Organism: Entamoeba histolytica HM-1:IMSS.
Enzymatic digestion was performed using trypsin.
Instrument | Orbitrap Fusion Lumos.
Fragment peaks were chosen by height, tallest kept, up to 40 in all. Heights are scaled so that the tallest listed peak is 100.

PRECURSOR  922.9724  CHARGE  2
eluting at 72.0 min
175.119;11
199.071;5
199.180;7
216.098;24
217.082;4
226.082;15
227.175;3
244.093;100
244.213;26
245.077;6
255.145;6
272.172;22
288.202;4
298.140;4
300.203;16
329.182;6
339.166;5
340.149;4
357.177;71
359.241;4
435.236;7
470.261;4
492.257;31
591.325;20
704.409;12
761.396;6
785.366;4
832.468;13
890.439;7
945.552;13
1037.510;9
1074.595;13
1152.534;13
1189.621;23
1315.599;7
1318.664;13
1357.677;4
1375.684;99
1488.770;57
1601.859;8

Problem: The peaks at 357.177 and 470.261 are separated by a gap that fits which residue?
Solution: The difference is 113.084, which corresponds to leucine or isoleucine (L/I), residue mass 113.084.

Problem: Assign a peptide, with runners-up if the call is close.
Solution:
- NEIIGEDELQIVGYPR	almost certain, 99%

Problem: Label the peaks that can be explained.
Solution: 175.119 y1, 272.172 y2, 435.236 y3, 492.257 y4, 591.325 y5, 704.409 y6, 832.468 y7, 945.552 y8, 1074.595 y9, 1189.621 y10, 1318.664 y11, 1375.684 y12, 1488.770 y13, 1601.859 y14, 244.093 b2, 357.177 b3, 470.261 b4, 255.145 y2-NH3, 1357.677 y12-H2O, 226.082 b2-H2O, 339.166 b3-H2O, 340.149 b3-NH3, 216.098 a2, 329.182 a3, 199.180 int(II-CO), 217.082 int(ED-CO), 227.175 int(II), 245.077 int(ED)

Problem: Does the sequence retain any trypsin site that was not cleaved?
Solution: The peptide contains none.